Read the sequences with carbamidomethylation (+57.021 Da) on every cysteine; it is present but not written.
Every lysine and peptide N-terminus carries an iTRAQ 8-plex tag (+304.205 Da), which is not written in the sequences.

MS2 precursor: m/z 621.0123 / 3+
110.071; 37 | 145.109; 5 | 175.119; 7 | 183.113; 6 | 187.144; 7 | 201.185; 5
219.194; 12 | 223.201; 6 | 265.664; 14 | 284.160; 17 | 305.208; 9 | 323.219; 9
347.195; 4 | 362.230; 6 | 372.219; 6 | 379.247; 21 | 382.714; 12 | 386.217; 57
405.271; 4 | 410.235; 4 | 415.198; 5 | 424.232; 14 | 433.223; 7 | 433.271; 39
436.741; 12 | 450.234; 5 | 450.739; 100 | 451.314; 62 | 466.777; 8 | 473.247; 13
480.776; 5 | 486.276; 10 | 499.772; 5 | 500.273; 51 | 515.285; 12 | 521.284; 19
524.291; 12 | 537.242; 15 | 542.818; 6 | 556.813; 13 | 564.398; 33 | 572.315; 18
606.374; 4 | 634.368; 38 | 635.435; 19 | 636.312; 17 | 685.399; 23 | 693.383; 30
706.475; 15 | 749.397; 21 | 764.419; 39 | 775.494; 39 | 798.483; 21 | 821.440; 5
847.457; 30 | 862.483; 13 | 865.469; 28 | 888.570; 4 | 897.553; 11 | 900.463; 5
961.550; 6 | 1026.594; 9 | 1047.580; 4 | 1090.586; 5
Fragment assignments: 110.071: immonium H; 175.119: y1; 386.217: b4²⁺; 450.739: b5²⁺; 473.247: y5-CH4SO; 500.273: b6²⁺; 521.284: b2; 537.242: y5; 556.813: b7²⁺; 572.315: y6-CH4SO; 606.374: a3; 634.368: b3; 636.312: y6; 685.399: y7-CH4SO; 749.397: y7; 798.483: y8-CH4SO; 862.483: y8; 897.553: y9-CH4SO; 900.463: b5; 961.550: y9; 1026.594: y10-CH4SO; 1090.586: y10
Candidate: SEIHEVILVGGM[Oxidation]TR
Certainty: 99%
PTMs: oxidation on M12; Molecular formula: C73[13C]7H137N22[15N]O25S; Mass error: +3.7 ppm; Share of listed intensity explained: 46%; Protein match: Molecular chaperone DnaK (PTTT1_LOCUS3338, A0A8J9T522); Residues: 11-24; Neutral mass: 1860.015 Da; Residues whose order the peaks leave open: S1-E2, G10-T13

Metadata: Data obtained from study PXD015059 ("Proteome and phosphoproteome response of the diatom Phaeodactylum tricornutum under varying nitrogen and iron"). Organism of origin: Phaeodactylum tricornutum. Digestion enzyme: trypsin. The data come from LTQ Orbitrap Velos.